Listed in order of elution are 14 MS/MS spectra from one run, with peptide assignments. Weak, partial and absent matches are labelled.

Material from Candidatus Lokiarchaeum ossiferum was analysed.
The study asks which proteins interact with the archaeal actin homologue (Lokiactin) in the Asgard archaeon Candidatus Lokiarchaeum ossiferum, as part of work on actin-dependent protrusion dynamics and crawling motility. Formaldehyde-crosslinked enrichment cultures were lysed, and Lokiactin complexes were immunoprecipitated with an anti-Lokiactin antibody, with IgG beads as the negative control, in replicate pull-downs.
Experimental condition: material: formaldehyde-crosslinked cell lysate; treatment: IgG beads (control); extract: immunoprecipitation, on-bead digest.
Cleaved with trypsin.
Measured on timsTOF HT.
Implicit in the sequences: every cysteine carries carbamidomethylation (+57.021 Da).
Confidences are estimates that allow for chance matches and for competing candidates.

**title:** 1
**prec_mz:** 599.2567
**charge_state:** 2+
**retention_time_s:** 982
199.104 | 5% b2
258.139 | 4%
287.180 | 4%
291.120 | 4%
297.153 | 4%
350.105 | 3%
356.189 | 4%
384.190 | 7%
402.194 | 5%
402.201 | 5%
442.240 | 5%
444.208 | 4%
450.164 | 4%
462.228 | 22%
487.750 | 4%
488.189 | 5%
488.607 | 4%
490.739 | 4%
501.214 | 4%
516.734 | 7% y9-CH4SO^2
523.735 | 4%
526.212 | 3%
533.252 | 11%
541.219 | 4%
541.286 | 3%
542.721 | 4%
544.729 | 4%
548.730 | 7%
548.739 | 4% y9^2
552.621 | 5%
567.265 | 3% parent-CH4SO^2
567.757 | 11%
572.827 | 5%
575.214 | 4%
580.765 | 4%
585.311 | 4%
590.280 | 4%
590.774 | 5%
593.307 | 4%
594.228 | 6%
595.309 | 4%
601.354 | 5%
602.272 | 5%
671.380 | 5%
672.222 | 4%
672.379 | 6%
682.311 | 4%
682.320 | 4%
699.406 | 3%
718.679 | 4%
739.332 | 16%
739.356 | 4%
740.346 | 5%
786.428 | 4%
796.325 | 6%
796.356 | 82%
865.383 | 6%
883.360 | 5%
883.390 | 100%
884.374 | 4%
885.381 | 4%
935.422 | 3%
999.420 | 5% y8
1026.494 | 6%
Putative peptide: TPM[Oxidation]SM[Oxidation]DDLQK - 0.60
Looks chimeric with: GGSISGGGYGSGGGK [z=2] - 402.20 -> b5 | 462.23 -> y6 | 682.32 -> y8 | 739.33 -> y9 | 796.36 -> y10 | 883.39 -> y11

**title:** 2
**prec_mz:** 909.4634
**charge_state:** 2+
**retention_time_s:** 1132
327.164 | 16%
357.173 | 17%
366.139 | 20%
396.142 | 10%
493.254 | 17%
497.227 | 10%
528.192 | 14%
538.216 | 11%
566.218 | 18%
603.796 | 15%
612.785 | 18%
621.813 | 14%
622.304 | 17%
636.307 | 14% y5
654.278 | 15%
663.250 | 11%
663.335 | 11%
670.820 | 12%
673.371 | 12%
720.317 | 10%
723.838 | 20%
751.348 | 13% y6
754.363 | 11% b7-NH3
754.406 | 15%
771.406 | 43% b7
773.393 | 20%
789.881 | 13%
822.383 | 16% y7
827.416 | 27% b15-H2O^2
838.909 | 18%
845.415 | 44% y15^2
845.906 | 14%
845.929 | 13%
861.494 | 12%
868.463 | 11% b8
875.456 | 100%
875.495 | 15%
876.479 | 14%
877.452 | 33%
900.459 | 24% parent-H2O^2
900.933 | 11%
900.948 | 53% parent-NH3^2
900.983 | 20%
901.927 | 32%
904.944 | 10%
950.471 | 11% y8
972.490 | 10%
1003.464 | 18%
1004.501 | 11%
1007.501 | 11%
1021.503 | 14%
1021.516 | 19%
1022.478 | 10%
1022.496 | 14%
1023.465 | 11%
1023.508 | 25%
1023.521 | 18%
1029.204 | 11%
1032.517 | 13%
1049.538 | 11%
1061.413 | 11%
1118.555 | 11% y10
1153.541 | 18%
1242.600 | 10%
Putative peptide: KLNESQAPKADNNFNK - 0.90
Modified residues: none

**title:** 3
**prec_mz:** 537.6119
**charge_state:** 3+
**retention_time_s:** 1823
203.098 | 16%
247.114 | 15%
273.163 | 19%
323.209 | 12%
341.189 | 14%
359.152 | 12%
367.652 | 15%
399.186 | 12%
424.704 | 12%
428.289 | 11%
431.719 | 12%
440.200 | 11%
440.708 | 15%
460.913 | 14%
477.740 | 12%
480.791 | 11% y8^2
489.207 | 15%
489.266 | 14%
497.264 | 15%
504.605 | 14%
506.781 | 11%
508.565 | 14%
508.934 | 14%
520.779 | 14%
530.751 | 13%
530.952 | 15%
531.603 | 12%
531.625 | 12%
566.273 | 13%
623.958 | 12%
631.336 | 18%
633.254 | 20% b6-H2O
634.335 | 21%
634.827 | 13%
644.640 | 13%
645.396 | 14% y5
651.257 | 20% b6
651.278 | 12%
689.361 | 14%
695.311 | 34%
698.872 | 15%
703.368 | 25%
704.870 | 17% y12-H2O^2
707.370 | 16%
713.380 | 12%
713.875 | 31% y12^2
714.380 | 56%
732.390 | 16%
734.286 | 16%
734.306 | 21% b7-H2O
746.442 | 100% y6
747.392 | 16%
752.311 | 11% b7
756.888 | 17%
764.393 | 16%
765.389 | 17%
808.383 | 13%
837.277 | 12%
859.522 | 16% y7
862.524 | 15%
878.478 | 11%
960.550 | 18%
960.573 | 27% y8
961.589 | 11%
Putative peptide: SPSDTYTITEQIKK - 0.90
Modified residues: none

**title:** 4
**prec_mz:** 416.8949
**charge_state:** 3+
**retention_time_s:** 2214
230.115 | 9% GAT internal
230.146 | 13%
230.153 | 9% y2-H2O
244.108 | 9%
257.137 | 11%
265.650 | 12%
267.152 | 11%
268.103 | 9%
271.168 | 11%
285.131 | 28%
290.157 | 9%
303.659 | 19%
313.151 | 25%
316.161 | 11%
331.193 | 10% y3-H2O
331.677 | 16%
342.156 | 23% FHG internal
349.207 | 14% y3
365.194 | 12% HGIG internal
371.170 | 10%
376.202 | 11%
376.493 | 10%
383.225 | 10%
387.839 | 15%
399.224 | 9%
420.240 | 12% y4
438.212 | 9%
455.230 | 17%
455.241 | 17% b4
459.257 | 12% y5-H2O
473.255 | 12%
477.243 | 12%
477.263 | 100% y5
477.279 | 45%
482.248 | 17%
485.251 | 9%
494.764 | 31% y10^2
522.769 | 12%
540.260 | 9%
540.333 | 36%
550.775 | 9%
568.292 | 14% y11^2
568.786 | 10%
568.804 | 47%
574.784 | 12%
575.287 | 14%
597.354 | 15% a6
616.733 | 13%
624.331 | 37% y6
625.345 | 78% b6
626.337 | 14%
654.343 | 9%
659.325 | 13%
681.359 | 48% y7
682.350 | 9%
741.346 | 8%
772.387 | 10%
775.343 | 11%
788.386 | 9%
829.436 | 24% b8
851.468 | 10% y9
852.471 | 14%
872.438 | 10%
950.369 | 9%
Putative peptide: IFHGIGFGATTK - 0.99
Modified residues: none

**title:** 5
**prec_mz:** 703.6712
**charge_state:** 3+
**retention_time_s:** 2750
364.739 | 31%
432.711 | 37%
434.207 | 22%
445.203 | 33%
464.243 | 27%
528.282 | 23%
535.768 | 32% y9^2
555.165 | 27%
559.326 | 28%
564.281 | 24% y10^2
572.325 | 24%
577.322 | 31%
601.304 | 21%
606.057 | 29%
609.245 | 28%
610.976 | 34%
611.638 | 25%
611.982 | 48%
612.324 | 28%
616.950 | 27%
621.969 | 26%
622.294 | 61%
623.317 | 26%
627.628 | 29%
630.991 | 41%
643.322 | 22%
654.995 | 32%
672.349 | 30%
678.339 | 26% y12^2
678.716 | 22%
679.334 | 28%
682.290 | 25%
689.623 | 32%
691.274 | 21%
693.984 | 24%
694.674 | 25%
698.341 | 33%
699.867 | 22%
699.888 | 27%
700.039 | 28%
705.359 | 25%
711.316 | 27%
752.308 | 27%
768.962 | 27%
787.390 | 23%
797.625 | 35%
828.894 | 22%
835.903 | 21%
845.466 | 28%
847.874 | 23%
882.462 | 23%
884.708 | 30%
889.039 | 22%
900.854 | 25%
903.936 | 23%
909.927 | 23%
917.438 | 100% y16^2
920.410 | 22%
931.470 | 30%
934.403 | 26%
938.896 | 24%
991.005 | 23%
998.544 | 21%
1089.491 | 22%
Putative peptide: FKFEMADLGPDYHPNSIK - 0.60

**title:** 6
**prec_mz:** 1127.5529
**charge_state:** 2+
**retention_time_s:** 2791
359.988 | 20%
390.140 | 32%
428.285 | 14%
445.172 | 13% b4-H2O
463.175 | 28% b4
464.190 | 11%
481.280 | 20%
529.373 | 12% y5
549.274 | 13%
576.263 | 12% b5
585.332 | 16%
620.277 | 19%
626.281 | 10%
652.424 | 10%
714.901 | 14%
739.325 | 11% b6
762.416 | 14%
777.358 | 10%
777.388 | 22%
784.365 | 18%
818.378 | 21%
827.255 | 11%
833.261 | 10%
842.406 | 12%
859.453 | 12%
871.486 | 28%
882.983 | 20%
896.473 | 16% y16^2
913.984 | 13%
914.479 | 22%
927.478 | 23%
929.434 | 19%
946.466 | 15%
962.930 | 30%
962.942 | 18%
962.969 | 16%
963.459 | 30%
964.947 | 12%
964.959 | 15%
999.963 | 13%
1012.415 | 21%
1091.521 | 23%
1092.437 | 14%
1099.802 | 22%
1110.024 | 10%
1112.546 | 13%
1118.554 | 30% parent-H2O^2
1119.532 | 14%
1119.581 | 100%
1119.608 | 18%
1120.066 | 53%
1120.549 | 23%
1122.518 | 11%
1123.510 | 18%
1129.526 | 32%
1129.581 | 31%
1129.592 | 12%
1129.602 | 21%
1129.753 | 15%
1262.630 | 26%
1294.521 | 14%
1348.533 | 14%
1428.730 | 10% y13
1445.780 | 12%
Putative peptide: EGFEIYSPEGYHSQTVVAIK - 0.90
Modified residues: none

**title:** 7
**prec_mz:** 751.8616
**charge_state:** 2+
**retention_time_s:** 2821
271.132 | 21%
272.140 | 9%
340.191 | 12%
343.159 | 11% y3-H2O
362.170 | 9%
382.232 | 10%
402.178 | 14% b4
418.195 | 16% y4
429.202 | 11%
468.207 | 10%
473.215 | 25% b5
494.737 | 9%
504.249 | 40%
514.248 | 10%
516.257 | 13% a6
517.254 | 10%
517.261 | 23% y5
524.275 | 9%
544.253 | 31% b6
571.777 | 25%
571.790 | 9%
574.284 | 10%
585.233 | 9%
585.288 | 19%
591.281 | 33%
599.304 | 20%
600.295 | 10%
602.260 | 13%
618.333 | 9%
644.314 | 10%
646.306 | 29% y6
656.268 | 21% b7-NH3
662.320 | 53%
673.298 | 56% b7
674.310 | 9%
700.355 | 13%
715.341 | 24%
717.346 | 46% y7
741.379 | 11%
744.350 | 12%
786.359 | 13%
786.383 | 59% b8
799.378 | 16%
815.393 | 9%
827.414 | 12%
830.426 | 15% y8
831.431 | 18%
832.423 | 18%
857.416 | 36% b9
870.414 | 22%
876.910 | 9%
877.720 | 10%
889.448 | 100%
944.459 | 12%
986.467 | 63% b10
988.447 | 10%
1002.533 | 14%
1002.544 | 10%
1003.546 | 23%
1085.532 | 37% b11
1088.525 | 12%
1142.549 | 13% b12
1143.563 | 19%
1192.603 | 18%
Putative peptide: AAQMAAELAEVGEVN - 0.99
Modified residues: none

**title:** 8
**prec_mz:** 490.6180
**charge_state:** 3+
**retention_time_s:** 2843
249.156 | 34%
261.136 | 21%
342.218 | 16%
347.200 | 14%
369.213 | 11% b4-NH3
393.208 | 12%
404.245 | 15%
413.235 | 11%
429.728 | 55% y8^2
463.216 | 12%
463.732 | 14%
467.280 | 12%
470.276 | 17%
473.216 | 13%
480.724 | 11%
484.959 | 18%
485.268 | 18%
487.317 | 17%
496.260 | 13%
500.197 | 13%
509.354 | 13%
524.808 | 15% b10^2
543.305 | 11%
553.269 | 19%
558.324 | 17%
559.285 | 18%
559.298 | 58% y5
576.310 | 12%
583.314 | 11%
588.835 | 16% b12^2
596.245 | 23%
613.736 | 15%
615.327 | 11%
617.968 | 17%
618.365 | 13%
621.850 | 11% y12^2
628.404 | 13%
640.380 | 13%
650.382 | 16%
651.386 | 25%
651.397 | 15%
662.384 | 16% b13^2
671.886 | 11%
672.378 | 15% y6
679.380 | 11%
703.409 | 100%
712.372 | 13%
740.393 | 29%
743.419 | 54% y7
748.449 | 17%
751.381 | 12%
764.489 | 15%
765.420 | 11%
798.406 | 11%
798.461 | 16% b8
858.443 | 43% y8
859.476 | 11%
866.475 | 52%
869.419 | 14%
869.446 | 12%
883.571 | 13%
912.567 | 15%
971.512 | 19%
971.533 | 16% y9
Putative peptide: KVGTILDAIHAGFK - 0.99
Modified residues: none

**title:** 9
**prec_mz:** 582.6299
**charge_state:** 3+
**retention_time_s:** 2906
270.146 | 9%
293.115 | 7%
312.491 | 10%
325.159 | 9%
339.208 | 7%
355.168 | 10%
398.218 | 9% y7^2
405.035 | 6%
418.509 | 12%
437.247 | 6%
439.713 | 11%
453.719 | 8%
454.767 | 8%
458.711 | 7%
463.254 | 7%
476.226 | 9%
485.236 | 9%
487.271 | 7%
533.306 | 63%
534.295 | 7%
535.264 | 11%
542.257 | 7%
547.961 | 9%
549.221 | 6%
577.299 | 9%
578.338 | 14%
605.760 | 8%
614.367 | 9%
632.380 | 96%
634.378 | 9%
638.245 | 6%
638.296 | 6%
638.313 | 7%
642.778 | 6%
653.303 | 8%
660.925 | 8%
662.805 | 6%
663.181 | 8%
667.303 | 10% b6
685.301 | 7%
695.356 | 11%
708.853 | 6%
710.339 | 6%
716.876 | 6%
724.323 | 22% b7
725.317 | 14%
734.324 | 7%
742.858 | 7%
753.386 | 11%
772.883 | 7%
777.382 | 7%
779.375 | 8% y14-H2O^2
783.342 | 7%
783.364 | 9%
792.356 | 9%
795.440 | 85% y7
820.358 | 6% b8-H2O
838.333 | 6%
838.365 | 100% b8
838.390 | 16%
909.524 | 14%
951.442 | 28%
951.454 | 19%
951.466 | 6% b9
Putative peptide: VAVM[Oxidation]YSGNIVEYGTVK - 0.55

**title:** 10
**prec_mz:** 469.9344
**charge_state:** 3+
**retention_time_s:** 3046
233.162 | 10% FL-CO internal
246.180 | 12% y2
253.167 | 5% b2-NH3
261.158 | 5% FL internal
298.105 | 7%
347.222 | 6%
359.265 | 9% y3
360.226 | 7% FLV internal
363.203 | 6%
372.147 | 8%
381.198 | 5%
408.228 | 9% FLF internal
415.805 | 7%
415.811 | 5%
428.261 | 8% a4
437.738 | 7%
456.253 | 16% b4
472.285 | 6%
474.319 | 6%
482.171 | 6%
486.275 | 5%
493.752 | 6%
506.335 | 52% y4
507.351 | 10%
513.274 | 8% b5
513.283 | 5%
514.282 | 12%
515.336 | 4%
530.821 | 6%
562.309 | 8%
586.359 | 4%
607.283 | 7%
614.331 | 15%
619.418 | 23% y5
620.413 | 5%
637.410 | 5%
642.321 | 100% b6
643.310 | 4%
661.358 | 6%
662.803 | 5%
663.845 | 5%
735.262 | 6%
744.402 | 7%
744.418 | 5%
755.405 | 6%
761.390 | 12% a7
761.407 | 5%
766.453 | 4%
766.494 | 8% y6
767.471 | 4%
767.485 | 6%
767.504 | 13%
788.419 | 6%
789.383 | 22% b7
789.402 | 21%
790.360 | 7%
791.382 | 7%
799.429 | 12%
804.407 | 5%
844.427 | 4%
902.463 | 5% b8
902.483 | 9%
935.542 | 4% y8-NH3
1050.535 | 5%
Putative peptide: LRGEGEFLFLVK - 0.99
Modified residues: none

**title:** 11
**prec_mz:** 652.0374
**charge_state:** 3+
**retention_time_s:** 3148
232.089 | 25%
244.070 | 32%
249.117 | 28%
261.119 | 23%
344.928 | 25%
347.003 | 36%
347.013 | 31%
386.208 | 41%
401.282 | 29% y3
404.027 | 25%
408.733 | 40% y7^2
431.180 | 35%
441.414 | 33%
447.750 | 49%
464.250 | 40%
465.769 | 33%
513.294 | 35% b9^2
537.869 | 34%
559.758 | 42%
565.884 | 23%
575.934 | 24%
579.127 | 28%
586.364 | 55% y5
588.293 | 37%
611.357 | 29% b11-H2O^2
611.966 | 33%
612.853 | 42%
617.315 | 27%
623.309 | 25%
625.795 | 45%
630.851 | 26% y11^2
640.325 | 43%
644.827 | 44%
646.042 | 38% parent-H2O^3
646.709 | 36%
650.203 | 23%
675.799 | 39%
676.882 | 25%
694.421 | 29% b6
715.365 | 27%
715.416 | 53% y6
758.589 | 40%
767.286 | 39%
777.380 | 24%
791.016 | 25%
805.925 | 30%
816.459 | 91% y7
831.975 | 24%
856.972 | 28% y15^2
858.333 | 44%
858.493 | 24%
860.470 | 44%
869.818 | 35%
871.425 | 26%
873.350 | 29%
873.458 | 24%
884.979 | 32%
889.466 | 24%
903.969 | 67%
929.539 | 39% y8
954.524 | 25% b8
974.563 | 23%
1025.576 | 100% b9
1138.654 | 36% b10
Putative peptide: KLPNLQPYAITENALLR - 0.99
Modified residues: none

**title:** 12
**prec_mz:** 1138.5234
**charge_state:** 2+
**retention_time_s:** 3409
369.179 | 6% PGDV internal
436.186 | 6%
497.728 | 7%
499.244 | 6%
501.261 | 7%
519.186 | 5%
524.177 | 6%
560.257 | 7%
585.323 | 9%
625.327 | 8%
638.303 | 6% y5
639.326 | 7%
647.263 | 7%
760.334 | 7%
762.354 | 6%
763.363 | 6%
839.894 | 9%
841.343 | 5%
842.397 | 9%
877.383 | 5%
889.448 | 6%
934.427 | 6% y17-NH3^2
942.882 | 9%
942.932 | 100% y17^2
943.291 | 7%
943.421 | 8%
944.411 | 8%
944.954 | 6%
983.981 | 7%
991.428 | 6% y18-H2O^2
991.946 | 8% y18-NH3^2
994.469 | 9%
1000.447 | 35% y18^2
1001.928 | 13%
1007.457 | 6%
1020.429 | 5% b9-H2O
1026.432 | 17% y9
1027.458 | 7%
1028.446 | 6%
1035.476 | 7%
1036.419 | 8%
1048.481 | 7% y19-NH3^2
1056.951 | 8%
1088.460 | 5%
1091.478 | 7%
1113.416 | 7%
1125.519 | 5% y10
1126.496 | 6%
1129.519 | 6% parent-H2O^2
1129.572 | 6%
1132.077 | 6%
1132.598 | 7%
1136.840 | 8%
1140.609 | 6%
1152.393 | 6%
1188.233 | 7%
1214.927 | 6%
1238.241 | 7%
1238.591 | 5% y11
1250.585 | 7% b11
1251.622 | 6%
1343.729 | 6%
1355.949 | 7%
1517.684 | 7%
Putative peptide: YLDPGDVDYLVDASDNFETK - 0.90
Modified residues: none

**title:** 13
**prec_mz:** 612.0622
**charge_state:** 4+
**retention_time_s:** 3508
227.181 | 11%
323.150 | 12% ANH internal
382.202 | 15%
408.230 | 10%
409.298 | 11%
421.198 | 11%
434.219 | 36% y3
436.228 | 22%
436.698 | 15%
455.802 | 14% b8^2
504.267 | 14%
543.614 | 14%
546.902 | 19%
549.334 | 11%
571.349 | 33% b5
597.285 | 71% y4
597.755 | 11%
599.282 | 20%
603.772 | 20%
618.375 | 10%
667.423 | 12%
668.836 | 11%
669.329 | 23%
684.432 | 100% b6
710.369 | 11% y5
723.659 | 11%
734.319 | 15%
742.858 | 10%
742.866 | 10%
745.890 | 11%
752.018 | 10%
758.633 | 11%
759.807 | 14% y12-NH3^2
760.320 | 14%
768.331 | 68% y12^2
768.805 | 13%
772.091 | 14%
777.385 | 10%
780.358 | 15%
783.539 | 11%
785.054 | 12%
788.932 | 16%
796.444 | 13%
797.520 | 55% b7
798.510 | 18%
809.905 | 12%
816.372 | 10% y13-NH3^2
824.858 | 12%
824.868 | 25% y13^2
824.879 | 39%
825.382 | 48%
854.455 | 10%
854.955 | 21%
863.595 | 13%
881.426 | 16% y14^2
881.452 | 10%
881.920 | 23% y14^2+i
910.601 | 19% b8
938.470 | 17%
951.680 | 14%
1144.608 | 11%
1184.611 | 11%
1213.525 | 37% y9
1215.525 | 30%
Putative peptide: KTIVELLIANHPMDCLYCVR - 0.90
Modified residues: only the fixed ones

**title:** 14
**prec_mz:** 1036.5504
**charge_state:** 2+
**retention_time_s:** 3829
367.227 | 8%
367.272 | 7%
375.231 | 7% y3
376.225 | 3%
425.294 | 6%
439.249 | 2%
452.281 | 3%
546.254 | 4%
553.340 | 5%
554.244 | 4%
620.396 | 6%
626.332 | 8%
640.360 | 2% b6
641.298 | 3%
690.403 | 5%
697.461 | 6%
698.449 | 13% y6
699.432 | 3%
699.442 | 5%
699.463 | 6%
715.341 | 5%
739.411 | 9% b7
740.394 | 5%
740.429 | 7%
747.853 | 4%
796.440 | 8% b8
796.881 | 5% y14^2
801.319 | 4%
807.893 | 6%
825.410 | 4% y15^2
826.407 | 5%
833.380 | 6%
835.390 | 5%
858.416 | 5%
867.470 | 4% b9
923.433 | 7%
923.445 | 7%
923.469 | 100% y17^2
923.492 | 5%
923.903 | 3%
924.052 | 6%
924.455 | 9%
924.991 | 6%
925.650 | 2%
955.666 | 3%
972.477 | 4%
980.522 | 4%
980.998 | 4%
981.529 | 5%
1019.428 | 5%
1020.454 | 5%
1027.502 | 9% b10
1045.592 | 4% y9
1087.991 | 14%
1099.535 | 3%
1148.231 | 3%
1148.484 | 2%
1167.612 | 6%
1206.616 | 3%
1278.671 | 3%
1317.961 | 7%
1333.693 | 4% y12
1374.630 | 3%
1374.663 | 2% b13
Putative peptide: IIPVGCVGACFAEPILDIK - 0.99
Modified residues: only the fixed ones